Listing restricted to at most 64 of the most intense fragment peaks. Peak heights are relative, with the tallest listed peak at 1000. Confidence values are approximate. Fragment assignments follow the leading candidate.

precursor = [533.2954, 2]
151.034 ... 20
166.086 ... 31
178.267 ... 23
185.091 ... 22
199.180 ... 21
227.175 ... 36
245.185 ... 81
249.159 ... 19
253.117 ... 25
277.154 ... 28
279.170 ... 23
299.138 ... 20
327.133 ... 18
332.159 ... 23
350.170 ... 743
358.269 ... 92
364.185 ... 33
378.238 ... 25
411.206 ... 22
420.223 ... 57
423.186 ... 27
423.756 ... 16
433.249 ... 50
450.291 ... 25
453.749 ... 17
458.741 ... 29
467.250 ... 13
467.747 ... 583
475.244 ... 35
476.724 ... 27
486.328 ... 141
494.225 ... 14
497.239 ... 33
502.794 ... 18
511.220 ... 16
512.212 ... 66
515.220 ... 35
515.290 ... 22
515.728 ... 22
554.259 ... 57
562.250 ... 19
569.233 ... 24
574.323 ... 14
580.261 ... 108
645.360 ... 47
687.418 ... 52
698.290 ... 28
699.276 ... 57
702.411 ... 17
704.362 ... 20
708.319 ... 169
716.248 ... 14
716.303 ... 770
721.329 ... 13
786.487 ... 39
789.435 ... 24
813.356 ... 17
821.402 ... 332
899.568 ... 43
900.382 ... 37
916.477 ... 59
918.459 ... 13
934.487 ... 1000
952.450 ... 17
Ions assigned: y2-H2O = 227.175, y2 = 245.185, a2 = 249.159, b2 = 277.154, y3 = 358.269, b3 = 364.185, y4 = 486.328, b5-H2O = 562.250, b5 = 580.261, b6 = 708.319, y7 = 789.435, b7 = 821.402, b8-H2O = 916.477, b8 = 934.487
Matches:
1. LYSSEQLLI - 0.99
Formula: C49H80N10O16
Error: +0.8 ppm
Intensity explained: 39%
Bonds covered: 6 of 8
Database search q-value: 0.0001
Protein: DNA damage-inducible transcript 4 protein (DDIT4, Q9NX09)
Location: 221-229
Organism: Homo sapiens
Precursor neutral mass: 1064.576 Da
Likely co-fragmented peptide: YYGQGFPSF/2 at m/z 533.24, with y1 = 166.086, y2 = 253.117, b2 = 327.133, y3 = 350.170, y4 = 497.239, b4 = 512.212, y5 = 554.259, b5 = 569.233, b6 = 716.303, b7 = 813.356, b8 = 900.382

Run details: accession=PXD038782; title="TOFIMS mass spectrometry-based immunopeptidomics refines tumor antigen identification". The sample was sourced from Homo sapiens. The study implements ion mobility timsTOF mass spectrometry for immunopeptidomics of HLA-presented peptides and compares it with orbitrap-based immunopeptidomics on benign and malignant primary samples of solid tissue and hematological origin. Benign tissue immunopeptidomes were used to build reference databases and to identify tumor antigens. Recorded for this sample: extract: HLA ligand immunoaffinity purification; method: Orbitrap Fusion Lumos DDA. The peptides were measured without protease digestion. Note that fragmentation was by CID.